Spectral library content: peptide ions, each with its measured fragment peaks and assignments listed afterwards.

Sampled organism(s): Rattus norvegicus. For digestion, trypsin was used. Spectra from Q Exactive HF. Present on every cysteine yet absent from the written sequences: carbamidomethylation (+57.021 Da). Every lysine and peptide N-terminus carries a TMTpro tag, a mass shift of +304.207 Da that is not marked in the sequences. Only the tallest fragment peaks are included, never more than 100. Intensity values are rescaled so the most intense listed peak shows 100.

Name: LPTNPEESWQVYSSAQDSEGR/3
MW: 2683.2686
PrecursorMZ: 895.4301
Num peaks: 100
136.076 7 immonium Y
158.092 2 y1-NH3
159.092 49 immonium W
170.060 2
175.119 4 y1
182.129 1
183.113 2
187.086 3
199.108 6 int PT
200.139 3 int QV-CO
204.113 2
215.113 1 y2-NH3
227.103 15 int PE
228.134 3 int QV
230.170 1
232.140 10 y2
235.144 1
246.124 4 int SW-CO
274.118 6 int SW
295.141 2 int PTN-H2O
298.118 5
305.214 3 whole tag
313.150 2 int PTN
315.145 8 int WQ
323.225 4
328.150 1
338.135 2 int YSS
348.256 1
356.145 18 int PEE
361.183 2 y3
390.303 6 a1
402.178 4 int SWQ
407.157 2
414.215 1 int WQV
417.295 2
418.298 51 b1
425.167 9
443.177 6 int PEES
448.215 20 y4
451.320 2
470.187 1 int NPEE
539.246 2 int PTNPE
546.214 1 y5-NH3
563.241 9 y5
598.388 3 b3-H2O
601.261 2
616.399 12 b3
629.255 1 int PEESW
633.425 1
668.288 3 int PTNPEE
674.274 2 y6-NH3
686.416 2
691.300 9 y6
702.447 5 a4
712.429 9 b4-H2O
729.440 4
730.442 100 b4
737.309 2
739.305 2
755.321 3
757.315 5 int PEESWQ
762.338 15 y7
827.494 5 b5
831.359 1 y8-H2O
849.369 25 y8
911.515 1
918.391 2 y9-H2O
919.381 2 y9-NH3
928.542 3 a6
936.401 45 y9
939.510 7 b6-NH3
956.537 19 b6
1057.586 2 a7
1063.438 1
1068.553 4 b7-NH3
1069.459 2
1081.449 7 y10-H2O
1085.580 27 b7
1099.465 77 y10
1137.576 4
1144.617 3 a8
1154.600 32 b8-H2O
1172.612 29 b8
1180.518 4 y11-H2O
1198.533 41 y11
1291.556 1
1308.582 5 y12-H2O
1309.568 10 y12-NH3
1312.684 2
1326.592 24 y12
1330.697 3 a9
1340.681 12 b9-H2O
1358.693 4 b9
1468.737 3 b10-H2O
1486.749 3 b10
1512.671 5 y13
1567.806 2 b11-H2O
1585.817 5 b11
1599.703 5 y14
1728.746 2 y15
Estimated confidence: confident, 99%

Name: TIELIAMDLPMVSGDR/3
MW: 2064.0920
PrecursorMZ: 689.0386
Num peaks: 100
120.081 29
136.076 26
153.102 3
157.133 4
173.092 5
175.090 4
175.119 11 y1
185.056 3
185.128 6
187.144 3
197.128 3
199.071 4
201.087 10
201.105 5
203.085 3
215.139 4
216.098 3
217.082 7
223.108 5
225.123 2
227.066 2
228.134 2
229.100 6
229.118 4
230.170 6
231.113 3
233.180 4
244.093 5
245.077 13
247.074 4
263.102 5
297.130 2
305.214 7 whole tag
312.155 8
314.171 5
318.112 7 int AMD
330.166 6
340.150 3
348.256 4
358.161 3
388.287 4
404.282 6
406.262 13 b1
418.298 5
423.187 3
429.198 3
434.199 6 y4
441.198 4
451.320 68
477.299 21
496.772 2
505.330 5
512.234 3
519.346 9 b2
530.245 3
533.267 8 y5
564.403 4
590.347 16
596.372 3
614.383 27
614.420 3
618.415 4
620.394 3 a3
624.367 25
634.373 6
648.388 67 b3
661.457 5
664.308 9 y6
701.415 24
733.478 5 a4
739.394 59
744.335 3 y7-NH3
761.361 84 y7
761.472 98 b4
762.428 12
798.431 4
816.442 19
840.442 6
850.426 3
868.437 63
874.444 21 y8
874.557 26 b5
911.478 6
921.464 5
927.470 5
939.474 100
945.485 8
945.593 13 b6
989.471 20 y9
1042.503 4
1052.558 19
1059.528 12
1120.511 13 y10
1123.595 7
1191.547 15 y11
1191.661 8 b8
1220.605 4
1252.638 5
2592.341 3
2596.346 3
Estimated confidence: confident, 99%